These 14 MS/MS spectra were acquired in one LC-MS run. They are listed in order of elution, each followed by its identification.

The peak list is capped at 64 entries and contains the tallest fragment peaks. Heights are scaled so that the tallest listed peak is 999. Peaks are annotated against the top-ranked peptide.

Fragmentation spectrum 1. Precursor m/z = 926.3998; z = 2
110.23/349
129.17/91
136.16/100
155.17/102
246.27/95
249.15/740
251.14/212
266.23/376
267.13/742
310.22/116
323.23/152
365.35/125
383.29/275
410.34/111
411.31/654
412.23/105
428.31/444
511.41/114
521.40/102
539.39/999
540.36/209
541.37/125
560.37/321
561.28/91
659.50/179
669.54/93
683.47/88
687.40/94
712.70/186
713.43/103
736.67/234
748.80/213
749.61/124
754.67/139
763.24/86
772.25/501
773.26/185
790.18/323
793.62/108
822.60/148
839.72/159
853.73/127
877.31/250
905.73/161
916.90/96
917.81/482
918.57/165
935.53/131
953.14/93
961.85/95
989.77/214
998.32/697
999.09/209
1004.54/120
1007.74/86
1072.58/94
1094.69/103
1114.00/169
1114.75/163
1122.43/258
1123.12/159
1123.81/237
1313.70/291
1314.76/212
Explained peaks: 310.22 y2 +YK, 669.54 y6, 772.25 y7 +C, 935.53 y8 +Y, 1072.58 y9 +H, 1313.70 y12 +PGS, 790.18 y14 2+ +HQ, 839.72 y15 2+ +V, 411.31 b4, 539.39 b5 +Q, 129.17 y1-H2O, 521.40 b5-H2O, 246.27 a3, 383.29 a4, 511.41 a5, 917.81 parent-H2O 2+, 110.23 imm(H), 136.16 imm(Y), 412.23 b4 isotope, 540.36 b5 isotope, 773.26 y7 isotope, 1314.76 y12 isotope
Potential peptides:
* SSVHQPGSHYCQGCAYK (confidence 90%)
Protein's organism: Homo sapiens

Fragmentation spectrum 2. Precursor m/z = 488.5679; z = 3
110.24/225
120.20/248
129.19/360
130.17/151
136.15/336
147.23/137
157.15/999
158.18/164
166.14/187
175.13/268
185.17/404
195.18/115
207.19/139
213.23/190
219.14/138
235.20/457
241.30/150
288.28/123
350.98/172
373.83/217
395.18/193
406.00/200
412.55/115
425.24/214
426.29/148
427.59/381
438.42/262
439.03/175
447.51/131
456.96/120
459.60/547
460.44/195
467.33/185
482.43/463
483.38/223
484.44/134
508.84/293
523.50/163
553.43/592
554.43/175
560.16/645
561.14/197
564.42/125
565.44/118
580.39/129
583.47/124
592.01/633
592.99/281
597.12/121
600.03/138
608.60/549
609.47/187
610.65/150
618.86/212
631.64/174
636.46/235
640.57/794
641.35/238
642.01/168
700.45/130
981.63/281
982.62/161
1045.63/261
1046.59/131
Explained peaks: 175.13 y1 +R, 288.28 y2 +L, 425.24 y3 +H, 213.23 y3 2+, 482.43 y4 +G, 553.43 y5 +A, 700.45 y6 +M[+15.9949], 350.98 y6 2+, 1045.63 y9 +CEL, 523.50 y9 2+, 592.01 y10 2+ +H, 395.18 y10 3+, 640.57 y11 2+ +P, 427.59 y11 3+, 459.60 y12 3+ +P, 185.17 b2 +SP, 373.83 b7-H2O 2+, 447.51 b8-H2O 2+, 636.46 b12-H2O 2+, 157.15 a2 or y1-H2O, 110.24 imm(H), 554.43 y5 isotope, 1046.59 y9 isotope
Potential peptides:
* SPPHCELM[+15.9949]AGHLR (confidence 90%)
Protein's organism: Homo sapiens

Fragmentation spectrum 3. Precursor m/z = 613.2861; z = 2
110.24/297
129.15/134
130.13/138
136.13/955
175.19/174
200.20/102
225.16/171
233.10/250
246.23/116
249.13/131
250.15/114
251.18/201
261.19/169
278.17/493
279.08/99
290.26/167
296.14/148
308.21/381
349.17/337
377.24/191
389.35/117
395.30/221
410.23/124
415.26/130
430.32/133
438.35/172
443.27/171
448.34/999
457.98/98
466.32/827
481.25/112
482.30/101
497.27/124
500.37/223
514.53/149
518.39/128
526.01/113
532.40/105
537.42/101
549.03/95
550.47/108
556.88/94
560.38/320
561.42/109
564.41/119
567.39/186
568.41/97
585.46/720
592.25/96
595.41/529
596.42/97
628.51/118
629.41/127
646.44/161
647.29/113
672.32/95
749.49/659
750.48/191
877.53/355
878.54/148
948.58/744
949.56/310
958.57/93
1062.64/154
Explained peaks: 175.19 y1 +R, 389.35 y3 +TI, 518.39 y4 +E, 646.44 y5 +Q, 749.49 y6 +C, 877.53 y7 +Q, 948.58 y8 +A, 1062.64 y9 +N, 278.17 b2 +YN, 349.17 b3 +A, 500.37 y4-H2O, 629.41 y5-NH3, 261.19 b2-NH3, 750.48 y6 isotope, 878.54 y7 isotope, 949.56 y8 isotope
Potential peptides:
* YNAQCQETIR (confidence 90%)
Protein's organism: Homo sapiens

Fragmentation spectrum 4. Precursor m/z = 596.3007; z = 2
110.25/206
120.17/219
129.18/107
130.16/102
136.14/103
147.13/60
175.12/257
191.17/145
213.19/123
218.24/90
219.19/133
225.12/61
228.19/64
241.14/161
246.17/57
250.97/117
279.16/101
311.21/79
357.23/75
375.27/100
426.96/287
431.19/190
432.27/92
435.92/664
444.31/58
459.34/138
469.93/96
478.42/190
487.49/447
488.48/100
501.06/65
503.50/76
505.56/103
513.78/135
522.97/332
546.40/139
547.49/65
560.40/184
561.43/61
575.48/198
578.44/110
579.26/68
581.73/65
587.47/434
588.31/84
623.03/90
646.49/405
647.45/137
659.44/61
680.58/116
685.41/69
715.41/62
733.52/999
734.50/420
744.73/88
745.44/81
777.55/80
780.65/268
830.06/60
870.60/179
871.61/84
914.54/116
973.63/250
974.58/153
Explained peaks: 175.12 y1 +R, 375.27 y3 +TV, 488.48 y4 +L, 575.48 y5 +S, 646.49 y6 +A, 733.52 y7 +S, 870.60 y8 +H, 435.92 y8 2+, 973.63 y9 +C, 487.49 y9 2+, 522.97 y10 2+ +A, 219.19 b2 +FA, 459.34 b4 +CH, 546.40 b5 +S, 715.41 y7-H2O, 191.17 a2, 587.47 parent-H2O 2+, 110.25 imm(H), 547.49 b5 isotope, 647.45 y6 isotope, 734.50 y7 isotope, 871.61 y8 isotope, 974.58 y9 isotope
Potential peptides:
* FACHSASLTVR (confidence 90%)
Protein's organism: Homo sapiens

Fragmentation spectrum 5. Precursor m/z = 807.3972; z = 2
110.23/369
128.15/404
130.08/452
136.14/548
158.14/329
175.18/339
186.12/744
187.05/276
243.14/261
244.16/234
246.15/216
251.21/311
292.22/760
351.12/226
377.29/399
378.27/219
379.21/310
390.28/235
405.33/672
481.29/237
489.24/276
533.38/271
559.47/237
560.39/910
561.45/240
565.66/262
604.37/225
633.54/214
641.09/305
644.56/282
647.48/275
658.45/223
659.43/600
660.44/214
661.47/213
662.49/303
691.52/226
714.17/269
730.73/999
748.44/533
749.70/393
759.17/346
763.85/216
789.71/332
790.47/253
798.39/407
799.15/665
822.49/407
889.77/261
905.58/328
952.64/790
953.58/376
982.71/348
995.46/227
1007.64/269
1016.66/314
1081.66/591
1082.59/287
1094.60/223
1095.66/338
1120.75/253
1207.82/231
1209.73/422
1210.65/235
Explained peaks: 175.18 y1 +R, 390.28 y3 +TN, 489.24 y4 +V, 691.52 y6 +CV, 748.44 y7 +G, 952.64 y9 +GF, 1081.66 y10 +E, 1209.73 y11 +Q, 730.73 y13 2+ +HL, 759.17 y14 2+ +G, 292.22 b3 +PGH, 405.33 b4 +L, 533.38 b5 +Q, 662.49 b6 +E, 644.56 b6-H2O, 377.29 a4, 798.39 parent-H2O 2+, 110.23 imm(H), 953.58 y9 isotope, 1082.59 y10 isotope, 1210.65 y11 isotope
Potential peptides:
* PGHLQEGFGCVVTNR (confidence 90%)
Protein's organism: Homo sapiens

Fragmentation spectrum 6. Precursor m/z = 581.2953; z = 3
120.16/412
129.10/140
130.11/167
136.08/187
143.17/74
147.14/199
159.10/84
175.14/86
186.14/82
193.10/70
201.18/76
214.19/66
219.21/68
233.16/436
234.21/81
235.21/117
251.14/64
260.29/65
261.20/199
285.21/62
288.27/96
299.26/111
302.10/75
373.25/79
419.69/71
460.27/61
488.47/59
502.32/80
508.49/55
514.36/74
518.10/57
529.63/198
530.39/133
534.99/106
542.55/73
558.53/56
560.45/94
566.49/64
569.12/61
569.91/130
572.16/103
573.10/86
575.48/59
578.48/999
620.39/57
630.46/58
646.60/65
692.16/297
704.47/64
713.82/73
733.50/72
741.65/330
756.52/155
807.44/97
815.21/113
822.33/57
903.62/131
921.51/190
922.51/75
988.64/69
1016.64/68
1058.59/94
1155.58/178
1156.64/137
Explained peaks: 175.14 y1 +R, 288.27 y2 +L, 704.47 y6, 807.44 y7 +C, 921.51 y8 +N, 1058.59 y9 +H, 529.63 y9 2+, 1155.58 y10 +P, 578.48 y10 2+, 692.16 y13 2+ +GGI, 741.65 y14 2+ +V, 815.21 y15 2+ +F, 261.20 b2 +IF, 630.46 y5-NH3, 233.16 a2, 120.16 imm(F), 922.51 y8 isotope, 1156.64 y10 isotope
Potential peptides:
* IFVGGIPHNCGETELR (confidence 90%)
Protein's organism: Homo sapiens

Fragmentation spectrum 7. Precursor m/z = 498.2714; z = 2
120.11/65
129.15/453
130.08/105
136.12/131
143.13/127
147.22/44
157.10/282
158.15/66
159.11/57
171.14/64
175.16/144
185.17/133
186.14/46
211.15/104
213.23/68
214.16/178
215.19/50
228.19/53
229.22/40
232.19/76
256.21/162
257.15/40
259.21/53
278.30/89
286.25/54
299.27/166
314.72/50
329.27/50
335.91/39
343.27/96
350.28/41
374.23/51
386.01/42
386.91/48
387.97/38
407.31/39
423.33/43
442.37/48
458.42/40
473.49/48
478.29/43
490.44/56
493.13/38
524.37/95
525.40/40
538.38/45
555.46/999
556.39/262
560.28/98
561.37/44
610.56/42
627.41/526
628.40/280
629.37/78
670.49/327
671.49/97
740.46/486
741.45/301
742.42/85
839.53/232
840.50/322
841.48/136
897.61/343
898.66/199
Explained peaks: 175.16 y1 +R, 423.33 y3 +FT, 524.37 y4 +T, 627.41 y5 +C, 740.46 y6 +L, 839.53 y7 +V, 157.10 b2 +GV, 256.21 b3 +V, 259.21 y2-NH3, 129.15 a2, 228.19 a3, 120.11 imm(F), 525.40 y4 isotope, 628.40 y5 isotope, 741.45 y6 isotope
Potential peptides:
* GVVLCTFTR (confidence 90%)
Protein's organism: Homo sapiens

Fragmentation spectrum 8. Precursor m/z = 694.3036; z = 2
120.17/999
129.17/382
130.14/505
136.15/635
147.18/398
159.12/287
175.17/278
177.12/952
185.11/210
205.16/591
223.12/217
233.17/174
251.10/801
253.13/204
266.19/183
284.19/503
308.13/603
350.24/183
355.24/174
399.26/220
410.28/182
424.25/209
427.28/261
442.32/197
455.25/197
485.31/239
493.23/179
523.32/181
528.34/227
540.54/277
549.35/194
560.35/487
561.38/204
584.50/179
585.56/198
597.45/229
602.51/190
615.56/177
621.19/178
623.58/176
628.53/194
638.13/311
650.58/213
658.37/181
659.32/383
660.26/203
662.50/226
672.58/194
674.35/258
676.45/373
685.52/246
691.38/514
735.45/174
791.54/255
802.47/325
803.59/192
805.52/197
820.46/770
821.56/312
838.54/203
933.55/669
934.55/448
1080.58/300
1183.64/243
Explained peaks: 147.18 y1 +K, 284.19 y2 +H, 399.26 y3 +D, 528.34 y4 +E, 691.38 y5 +Y, 820.46 y6 +E, 933.55 y7 +L, 1080.58 y8 +F, 1183.64 y9 +C, 205.16 b2 +GF, 308.13 b3 +C, 455.25 b4 +F, 129.17 y1-H2O, 130.14 y1-NH3, 266.19 y2-H2O, 674.35 y5-NH3, 177.12 a2, 427.28 a4, 685.52 parent-H2O 2+, 120.17 imm(F), 136.15 imm(Y), 821.56 y6 isotope, 934.55 y7 isotope
Potential peptides:
* GFCFLEYEDHK (confidence 90%)

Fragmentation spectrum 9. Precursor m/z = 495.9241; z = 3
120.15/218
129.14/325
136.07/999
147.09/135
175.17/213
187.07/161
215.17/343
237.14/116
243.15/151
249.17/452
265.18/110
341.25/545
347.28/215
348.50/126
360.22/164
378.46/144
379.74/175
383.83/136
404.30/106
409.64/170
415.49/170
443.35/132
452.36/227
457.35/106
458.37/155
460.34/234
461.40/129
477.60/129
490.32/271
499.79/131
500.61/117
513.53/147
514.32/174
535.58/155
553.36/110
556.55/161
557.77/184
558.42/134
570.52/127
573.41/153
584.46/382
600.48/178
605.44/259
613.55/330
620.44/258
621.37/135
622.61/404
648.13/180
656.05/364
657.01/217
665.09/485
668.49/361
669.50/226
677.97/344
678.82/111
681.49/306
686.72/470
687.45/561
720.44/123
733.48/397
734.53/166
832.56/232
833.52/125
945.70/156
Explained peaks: 175.17 y1 +R, 347.28 y3 +TA, 557.77 y9 2+, 513.53 b8 2+, 570.52 b9 2+ +N, 120.15 imm(F)
Potential peptides:
* ENKQQHIFNTAR (confidence 95%)
PTMs: none | Monoisotopic mass: 1484.7484 Da | Protein's organism: Homo sapiens

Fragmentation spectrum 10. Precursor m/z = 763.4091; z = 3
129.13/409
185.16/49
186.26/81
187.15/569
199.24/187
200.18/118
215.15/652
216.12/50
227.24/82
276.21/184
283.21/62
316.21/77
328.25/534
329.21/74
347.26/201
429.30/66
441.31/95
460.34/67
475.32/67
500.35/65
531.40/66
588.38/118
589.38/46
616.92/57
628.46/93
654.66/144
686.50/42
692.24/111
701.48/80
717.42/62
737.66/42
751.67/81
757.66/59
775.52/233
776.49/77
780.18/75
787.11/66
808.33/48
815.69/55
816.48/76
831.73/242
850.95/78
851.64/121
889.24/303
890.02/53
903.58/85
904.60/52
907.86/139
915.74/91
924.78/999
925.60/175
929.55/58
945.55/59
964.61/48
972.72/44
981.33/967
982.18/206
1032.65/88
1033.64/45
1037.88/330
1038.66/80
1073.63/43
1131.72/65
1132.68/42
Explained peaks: 276.21 y2 +KE, 347.26 y3 +A, 460.34 y4 +I, 531.40 y5 +A, 775.52 y7 +PF, 903.58 y8 +K, 1032.65 y9 +E, 1131.72 y10 +V, 751.67 y13 2+ +KIE, 780.18 y14 2+ +G, 831.73 y15 2+ +C, 889.24 y16 2+ +D, 924.78 y17 2+ +A, 981.33 y18 2+ +I, 654.66 y18 3+, 1037.88 y19 2+ +I, 692.24 y19 3+, 215.15 b2 +DV, 328.25 b3 +I, 441.31 b4 +I, 187.15 a2, 776.49 y7 isotope, 904.60 y8 isotope, 1033.64 y9 isotope, 1132.68 y10 isotope
Potential peptides:
* DVIIADCGKIEVEKPFAIAKE (confidence 90%)
Protein's organism: Homo sapiens

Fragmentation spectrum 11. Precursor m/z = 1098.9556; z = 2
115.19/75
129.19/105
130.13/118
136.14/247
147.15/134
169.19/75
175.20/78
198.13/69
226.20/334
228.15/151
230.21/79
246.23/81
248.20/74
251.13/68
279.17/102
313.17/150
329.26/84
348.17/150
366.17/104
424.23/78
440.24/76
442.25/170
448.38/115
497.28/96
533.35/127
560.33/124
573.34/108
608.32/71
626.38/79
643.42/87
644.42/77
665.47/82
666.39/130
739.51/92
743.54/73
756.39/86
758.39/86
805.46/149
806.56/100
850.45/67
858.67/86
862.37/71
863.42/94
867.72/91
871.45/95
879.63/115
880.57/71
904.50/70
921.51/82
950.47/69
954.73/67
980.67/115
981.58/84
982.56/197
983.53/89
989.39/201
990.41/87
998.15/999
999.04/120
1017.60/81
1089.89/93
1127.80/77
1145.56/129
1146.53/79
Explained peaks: 147.15 y1 +K, 246.23 y2 +V, 448.38 y4 +CV, 666.39 y6 +CD, 879.63 y8 +NV, 982.56 y9 +C, 1145.56 y10 +Y, 573.34 y10 2+, 998.15 y18 2+, 644.42 b6, 129.19 y1-H2O, 130.13 y1-NH3, 497.28 b5-H2O, 626.38 b6-H2O, 758.39 b7-NH3, 871.45 b9-H2O, 175.20 a2, 1089.89 parent-H2O 2+, 136.14 imm(Y), 880.57 y8 isotope, 983.53 y9 isotope, 1146.53 y10 isotope
Potential peptides:
* TTPQSEMGGYYCNVCDCVVK (confidence 90%)
Protein's organism: Homo sapiens

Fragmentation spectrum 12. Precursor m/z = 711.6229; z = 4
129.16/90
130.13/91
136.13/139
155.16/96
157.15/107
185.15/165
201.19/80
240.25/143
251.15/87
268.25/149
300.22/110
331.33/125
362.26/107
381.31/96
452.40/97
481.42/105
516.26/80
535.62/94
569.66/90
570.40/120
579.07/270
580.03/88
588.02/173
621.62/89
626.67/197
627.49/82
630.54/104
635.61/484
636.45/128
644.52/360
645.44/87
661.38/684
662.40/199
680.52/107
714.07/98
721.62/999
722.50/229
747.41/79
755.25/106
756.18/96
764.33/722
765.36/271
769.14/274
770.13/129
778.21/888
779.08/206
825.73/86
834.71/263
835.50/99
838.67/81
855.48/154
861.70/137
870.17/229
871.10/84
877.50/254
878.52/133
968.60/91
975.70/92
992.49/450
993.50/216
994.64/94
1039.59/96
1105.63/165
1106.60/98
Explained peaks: 362.26 y3 +TNK, 661.38 y6 +PSD, 764.33 y7 +C, 877.50 y8 +L, 992.49 y9 +D, 1105.63 y10 +L, 588.02 b12 2+, 644.52 b13 2+ +I, 721.62 b15 2+ +PG, 778.21 b16 2+ +I, 834.71 b17 2+ +L, 129.16 y1-H2O, 130.13 y1-NH3, 747.41 y7-NH3, 331.33 y6 2+ or b7-H2O 2+, 870.17 b18 2+ or y17-H2O 2+, 765.36 y7 isotope, 878.52 y8 isotope, 993.50 y9 isotope, 1106.60 y10 isotope
Potential peptides:
* QVASHVGLHSASIPGILALDLCPSDTNK (confidence 90%)
Protein's organism: Homo sapiens

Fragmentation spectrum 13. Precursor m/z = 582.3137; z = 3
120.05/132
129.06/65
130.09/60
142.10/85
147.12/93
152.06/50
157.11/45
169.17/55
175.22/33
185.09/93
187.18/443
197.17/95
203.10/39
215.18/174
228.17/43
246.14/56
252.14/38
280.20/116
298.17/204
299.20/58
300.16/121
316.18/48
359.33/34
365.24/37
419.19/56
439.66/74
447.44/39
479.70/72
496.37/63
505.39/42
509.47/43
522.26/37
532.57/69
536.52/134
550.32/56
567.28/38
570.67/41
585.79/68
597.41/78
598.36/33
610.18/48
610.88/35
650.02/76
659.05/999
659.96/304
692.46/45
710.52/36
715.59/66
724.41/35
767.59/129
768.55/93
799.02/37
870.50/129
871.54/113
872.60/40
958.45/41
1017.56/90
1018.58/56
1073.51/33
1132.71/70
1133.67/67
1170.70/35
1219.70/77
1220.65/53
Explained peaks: 147.12 y1 +K, 246.14 y2 +V, 359.33 y3 +L, 496.37 y4 +H, 597.41 y5 +T, 710.52 y6 +L, 767.59 y7 +G, 870.50 y8 +C, 1017.56 y9 +F, 1132.71 y10 +D, 1219.70 y11 +S, 659.05 y12 2+ +P, 715.59 y13 2+ +L, 215.18 b2 +LT, 316.18 b3 +T, 228.17 y2-H2O, 692.46 y6-H2O, 197.17 b2-H2O, 298.17 b3-H2O, 187.18 a2, 120.05 imm(F), 598.36 y5 isotope, 1018.58 y9 isotope, 1220.65 y11 isotope
Potential peptides:
* LTTLPSDFCGLTHLVK (confidence 90%)
Protein's organism: Homo sapiens

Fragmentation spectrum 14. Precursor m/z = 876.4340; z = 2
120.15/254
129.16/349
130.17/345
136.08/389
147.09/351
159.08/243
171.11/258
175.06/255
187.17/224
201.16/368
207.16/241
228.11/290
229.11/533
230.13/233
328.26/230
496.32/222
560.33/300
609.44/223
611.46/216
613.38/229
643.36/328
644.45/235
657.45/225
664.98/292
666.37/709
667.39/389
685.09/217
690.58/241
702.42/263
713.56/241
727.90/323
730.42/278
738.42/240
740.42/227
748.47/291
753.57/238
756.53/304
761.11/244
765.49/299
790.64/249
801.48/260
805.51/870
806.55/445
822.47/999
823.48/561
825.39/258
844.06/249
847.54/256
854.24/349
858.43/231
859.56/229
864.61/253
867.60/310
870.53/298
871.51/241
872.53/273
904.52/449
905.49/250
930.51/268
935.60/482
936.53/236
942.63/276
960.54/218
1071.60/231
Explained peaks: 175.06 y1 +R, 609.44 y5, 666.37 y6 +G, 765.49 y7 +V, 822.47 y8 +G, 935.60 y9 +L, 229.11 b2 +DL, 328.26 b3 +V, 930.51 b9, 228.11 y2-H2O, 748.47 y7-NH3, 201.16 a2, 867.60 parent-H2O 2+, 136.08 imm(Y), 667.39 y6 isotope, 823.48 y8 isotope, 936.53 y9 isotope
Potential peptides:
* DLVSACDLLGVGAEYAR (confidence 90%)
Protein's organism: Homo sapiens

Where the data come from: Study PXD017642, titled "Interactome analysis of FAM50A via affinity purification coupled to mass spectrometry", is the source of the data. Source species: Homo sapiens. Streptavidin (Mag-Strep XT) affinity purification from whole-cell extracts, on-bead trypsin digestion, TCEP reduction; nanoLC-MS/MS on a 50 cm PepMap C18 column with a 120 min gradient, Orbitrap Fusion, HCD with ion-trap MS/MS. Conditions of this sample: strain: HEK-293T/17; material: cells, whole-cell extract; extract: streptavidin affinity purification, on-bead tryptic digest. Protease used: trypsin. Mass spectrometer Orbitrap Fusion, fragmentation HCD. Fragments were measured at unit resolution, so match them within 0.5 m/z.